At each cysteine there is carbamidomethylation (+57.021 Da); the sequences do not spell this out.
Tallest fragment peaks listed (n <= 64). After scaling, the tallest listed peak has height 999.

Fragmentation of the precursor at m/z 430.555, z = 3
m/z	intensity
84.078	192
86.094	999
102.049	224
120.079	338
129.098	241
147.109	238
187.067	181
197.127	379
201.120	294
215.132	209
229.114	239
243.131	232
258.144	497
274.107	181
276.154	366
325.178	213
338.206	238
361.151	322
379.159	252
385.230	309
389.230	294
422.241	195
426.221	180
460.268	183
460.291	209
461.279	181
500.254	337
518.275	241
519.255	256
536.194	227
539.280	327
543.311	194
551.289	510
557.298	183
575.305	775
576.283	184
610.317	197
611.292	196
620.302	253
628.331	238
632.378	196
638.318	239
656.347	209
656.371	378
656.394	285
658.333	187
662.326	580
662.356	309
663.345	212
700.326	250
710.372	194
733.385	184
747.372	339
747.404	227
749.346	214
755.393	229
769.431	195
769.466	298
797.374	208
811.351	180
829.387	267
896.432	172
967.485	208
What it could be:
1. ELISNASDALEK (confidence 99%)
Formula: C54H92N14O22; Theoretical neutral mass: 1288.6511 Da; Matched intensity: 30%; Bonds covered: 6 of 11; From protein: Heat shock protein 75 kDa, mitochondrial (TRAP1, Q12931); Residues: 115-126; Taxon: Homo sapiens
Peaks accounted for: 86.094: imm. L/I, 243.131: b(2), 258.144: y(2)-18, 276.154: y(2), 338.206: b(3)-18, 460.268: y(4), 539.280: b(5)-18, 557.298: b(5), 575.305: y(5), 610.317: b(6)-18, 611.292: b(6)-17, 628.331: b(6), 662.326: y(6), 733.385: y(7)

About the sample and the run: This one is from Homo sapiens. Recorded for this sample: strain: induced pluripotent stem cell line 606A1, passage 46; material: cell lysate. The digest was prepared with trypsin. MS/MS acquired on TripleTOF 5600.